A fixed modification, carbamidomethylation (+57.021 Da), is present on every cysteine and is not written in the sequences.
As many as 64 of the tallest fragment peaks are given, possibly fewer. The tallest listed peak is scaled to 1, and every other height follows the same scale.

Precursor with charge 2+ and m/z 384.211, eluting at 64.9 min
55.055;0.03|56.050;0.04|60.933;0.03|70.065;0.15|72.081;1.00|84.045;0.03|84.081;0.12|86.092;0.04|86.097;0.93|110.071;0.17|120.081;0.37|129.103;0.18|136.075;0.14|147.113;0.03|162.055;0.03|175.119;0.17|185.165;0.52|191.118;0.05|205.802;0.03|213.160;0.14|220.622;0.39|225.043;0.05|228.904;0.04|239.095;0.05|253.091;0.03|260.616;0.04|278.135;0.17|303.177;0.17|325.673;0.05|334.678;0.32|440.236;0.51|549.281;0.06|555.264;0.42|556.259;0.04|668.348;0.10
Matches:
1. VIHADGR 0.60
2. VIHDAGR 0.05
3. something else 0.35
These differ by one swap of neighbours.
Fragment matches for the first candidate:
55.055;0.03 <?>|56.050;0.04 <?>|60.933;0.03 <?>|70.065;0.15 <?>|72.081;1.00 <Imm-V>|84.045;0.03 <?>|84.081;0.12 <?>|86.092;0.04 <?>|86.097;0.93 <Imm-L/I>|110.071;0.17 <Imm-H>|120.081;0.37 <?>|129.103;0.18 <?>|136.075;0.14 <?>|147.113;0.03 <?>|162.055;0.03 <?>|175.119;0.17 <y1>|185.165;0.52 <a2>|191.118;0.05 <?>|205.802;0.03 <?>|213.160;0.14 <b2>|220.622;0.39 <?>|225.043;0.05 <?>|228.904;0.04 <?>|239.095;0.05 <?>|253.091;0.03 <?>|260.616;0.04 <?>|278.135;0.17 <y5^2+>|303.177;0.17 <?>|325.673;0.05 <y6-18^2+>|334.678;0.32 <y6^2+>|440.236;0.51 <?>|549.281;0.06 <?>|555.264;0.42 <y5>|556.259;0.04 <?>|668.348;0.10 <y6>

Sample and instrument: Biological source: Caenorhabditis elegans. Conditions of this sample: material: whole animals, neuronal proteins labelled by TurboID; genotype: pkc-1(nj3) loss of function; pan-neuronal TurboID; time: young adult; extract: streptavidin-enriched proteins, total peptides. Protease for the digest: trypsin. MS2 spectra: HCD, acquired on Q Exactive HF.